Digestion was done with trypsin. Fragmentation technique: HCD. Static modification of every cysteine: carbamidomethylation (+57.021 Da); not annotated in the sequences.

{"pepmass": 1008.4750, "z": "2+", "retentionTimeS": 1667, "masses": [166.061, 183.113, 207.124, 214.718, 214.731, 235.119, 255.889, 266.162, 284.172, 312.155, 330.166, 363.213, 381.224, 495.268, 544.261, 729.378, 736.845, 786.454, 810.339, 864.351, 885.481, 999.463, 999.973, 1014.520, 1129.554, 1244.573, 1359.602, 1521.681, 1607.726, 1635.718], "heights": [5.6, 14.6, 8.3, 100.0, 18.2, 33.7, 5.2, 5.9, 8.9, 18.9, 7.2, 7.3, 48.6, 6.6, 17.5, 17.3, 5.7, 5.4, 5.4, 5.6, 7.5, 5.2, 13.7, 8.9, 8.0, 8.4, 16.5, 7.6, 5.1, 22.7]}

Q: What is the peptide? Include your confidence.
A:
#1 LSEVDIDDDERPHNPHK - 0.99

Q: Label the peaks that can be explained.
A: {"183.11": "b2-H2O", "207.12": "int(PH-CO)", "235.12": "int(PH)", "266.16": "y2-H2O", "284.17": "y2", "312.16": "b3-H2O", "330.17": "b3", "363.21": "y3-H2O", "381.22": "y3", "495.27": "y4", "544.26": "b5", "729.38": "y6", "736.85": "y12(2+)", "885.48": "y7", "999.46": "precursor-H2O(2+)", "1014.52": "y8", "1129.55": "y9", "1244.57": "y10", "1359.60": "y11", "1521.68": "b13", "1607.73": "a14", "1635.72": "b14"}

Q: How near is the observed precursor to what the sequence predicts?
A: Compared with the calculated m/z (1008.4745), the error amounts to +0.5 ppm.

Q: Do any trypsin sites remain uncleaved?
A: Count: 0.